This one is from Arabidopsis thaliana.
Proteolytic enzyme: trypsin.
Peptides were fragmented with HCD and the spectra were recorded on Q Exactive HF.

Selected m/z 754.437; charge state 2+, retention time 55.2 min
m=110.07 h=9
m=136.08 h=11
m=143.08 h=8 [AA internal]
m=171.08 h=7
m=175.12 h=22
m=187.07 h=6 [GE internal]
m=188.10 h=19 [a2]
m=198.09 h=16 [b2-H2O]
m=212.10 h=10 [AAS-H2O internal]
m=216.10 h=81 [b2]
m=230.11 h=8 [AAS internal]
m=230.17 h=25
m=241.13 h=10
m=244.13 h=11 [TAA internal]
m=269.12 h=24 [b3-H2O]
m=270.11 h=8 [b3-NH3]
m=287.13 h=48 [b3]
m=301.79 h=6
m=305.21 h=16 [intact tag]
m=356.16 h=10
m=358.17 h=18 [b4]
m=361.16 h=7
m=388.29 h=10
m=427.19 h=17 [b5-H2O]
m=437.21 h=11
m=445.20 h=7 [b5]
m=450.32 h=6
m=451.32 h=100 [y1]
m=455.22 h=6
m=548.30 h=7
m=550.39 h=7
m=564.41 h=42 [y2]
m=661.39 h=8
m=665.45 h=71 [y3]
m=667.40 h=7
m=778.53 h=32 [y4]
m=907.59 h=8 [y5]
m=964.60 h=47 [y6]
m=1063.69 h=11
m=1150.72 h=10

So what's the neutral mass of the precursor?
Subtract 1.00728 from the m/z and multiply the result by 2: 1506.859 Da.

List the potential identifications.
NTAASVGEITLK(tmtpro), probability 0.99

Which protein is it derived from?
Oxygen-evolving enhancer protein 1-1, chloroplastic (PSBO1, P23321), residues 277 to 288 (other genes whose proteins hold it: 5).

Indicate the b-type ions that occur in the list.
b2, b3, b4 and b5.

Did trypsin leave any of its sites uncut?
No, none.